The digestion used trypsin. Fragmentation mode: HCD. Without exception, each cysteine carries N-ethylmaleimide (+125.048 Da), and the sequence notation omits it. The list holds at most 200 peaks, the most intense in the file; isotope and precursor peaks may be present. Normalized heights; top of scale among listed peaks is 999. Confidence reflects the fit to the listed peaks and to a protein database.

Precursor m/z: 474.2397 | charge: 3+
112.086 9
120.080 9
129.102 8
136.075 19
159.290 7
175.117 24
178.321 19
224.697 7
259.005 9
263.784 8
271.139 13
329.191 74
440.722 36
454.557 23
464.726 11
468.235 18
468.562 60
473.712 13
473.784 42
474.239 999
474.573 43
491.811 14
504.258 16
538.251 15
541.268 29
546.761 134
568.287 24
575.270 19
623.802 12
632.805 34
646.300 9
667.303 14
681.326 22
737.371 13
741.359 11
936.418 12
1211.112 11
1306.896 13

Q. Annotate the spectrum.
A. [(175.117, "y_1"), (329.191, "y_3"), (541.268, "y_5"), (271.139, "y_5(2+)"), (568.287, "y_10(2+)"), (632.805, "y_11(2+)"), (504.258, "b_4"), (667.303, "b_5"), (440.722, "b_7(2+)"), (546.761, "b_9(2+)"), (575.270, "b_10(2+)"), (623.802, "b_11(2+)"), (737.371, "y_7-NH3"), (538.251, "b_9-NH3(2+)"), (468.235, "p-H2O(3+)"), (468.562, "p-NH3(3+)"), (474.239, "p(3+)"), (112.086, "imm(R-NH3)"), (120.080, "imm(F)"), (136.075, "imm(Y)"), (474.573, "p(3+) isotope")]

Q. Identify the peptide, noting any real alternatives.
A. REAFYGRPDGPR
Chance of being right: 99%